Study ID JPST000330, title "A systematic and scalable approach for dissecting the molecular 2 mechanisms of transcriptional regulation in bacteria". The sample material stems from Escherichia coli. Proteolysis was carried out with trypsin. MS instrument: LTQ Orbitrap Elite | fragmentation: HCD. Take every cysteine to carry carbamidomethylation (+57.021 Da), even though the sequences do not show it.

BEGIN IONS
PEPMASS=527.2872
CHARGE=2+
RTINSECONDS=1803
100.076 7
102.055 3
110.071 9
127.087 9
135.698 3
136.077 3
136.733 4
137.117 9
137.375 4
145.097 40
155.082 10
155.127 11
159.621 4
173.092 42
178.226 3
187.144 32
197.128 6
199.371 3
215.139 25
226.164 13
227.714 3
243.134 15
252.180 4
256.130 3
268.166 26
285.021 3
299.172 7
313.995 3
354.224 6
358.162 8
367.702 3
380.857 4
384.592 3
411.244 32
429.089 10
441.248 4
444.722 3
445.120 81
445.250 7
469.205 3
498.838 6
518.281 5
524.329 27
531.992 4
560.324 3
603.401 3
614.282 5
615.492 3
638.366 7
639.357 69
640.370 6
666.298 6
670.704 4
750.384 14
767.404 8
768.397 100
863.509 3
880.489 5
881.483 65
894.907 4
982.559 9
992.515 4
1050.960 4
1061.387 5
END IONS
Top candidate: ATLEDLGQAK[Label:13C(6)15N(2)]
Assignment confidence: high
Mods: a heavy SILAC label on K10
Elemental formula: C38[13C]6H76N10[15N]2O17
Error: +0.5 ppm
Cleavages seen: 8 of 9
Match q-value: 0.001
Species: Escherichia coli
Neutral mass: 1052.560 Da
Order not shown by the fragments: A1-T2
Fragment assignments: imm(E) = 102.06, y(1)-H2O = 137.12, a(2) = 145.10, b(2)-H2O = 155.08, y(1) = 155.13, b(2) = 173.09, int. TL-CO = 187.14, int. TL-H2O = 197.13, int. TL = 215.14, y(2) = 226.16, int. LE = 243.13, b(3)-H2O = 268.17, int. LGQ = 299.17, y(3) = 354.22, int. LED = 358.16, y(4) = 411.24, y(8)^2 = 441.25, p-H2O^2 = 518.28, y(5) = 524.33, y(6) = 639.36, y(7)-H2O = 750.38, y(7) = 768.40, y(8) = 881.48